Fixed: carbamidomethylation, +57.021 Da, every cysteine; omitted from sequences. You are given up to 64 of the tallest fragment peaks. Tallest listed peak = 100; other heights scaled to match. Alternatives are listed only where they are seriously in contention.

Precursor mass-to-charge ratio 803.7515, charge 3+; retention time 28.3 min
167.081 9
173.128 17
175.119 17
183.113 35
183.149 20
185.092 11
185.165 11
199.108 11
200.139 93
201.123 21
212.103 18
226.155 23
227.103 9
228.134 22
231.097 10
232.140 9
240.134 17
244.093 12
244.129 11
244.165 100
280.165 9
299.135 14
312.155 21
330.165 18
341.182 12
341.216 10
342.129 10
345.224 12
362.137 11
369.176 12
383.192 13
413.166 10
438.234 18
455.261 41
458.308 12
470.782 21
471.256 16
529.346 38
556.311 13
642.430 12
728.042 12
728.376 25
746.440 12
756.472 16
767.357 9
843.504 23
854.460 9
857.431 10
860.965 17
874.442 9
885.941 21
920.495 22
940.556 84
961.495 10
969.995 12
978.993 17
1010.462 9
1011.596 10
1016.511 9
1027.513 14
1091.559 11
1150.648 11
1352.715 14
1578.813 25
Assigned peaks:
- y2 +PK, 244.165
- y4 +PN, 455.261
- y5 +T, 556.311
- y11, 1150.648
- y16++, 860.965
- y17++ +W(+31.99), 969.995
- y18++ +D, 1027.513
- y19++ +K, 1091.559
- y19+++, 728.042
- b2 +NI, 228.134
- b4 +KD, 471.256
- y2-H2O, 226.155
- y3-NH3, 341.182
- y4-NH3, 438.234
- y17-NH3++, 961.495
- a2, 200.139
- PGVE internal, 383.192
- y19+++ isotope, 728.376
Candidate: NIKDW(+31.99)DDLARPGVEVITPNPK - tentative

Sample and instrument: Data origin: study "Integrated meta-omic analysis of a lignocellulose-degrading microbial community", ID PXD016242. Conditions of this sample: organism: SEM1b microbial consortium (Ruminiclostridium thermocellum, Coprothermobacter proteolyticus, Methanothermobacter thermautotrophicus and others); material: cells from culture; medium: spruce cellulose medium; time: 13 h. The enzyme used for digestion was trypsin. Fragmentation was carried out by HCD, with Q Exactive as the instrument.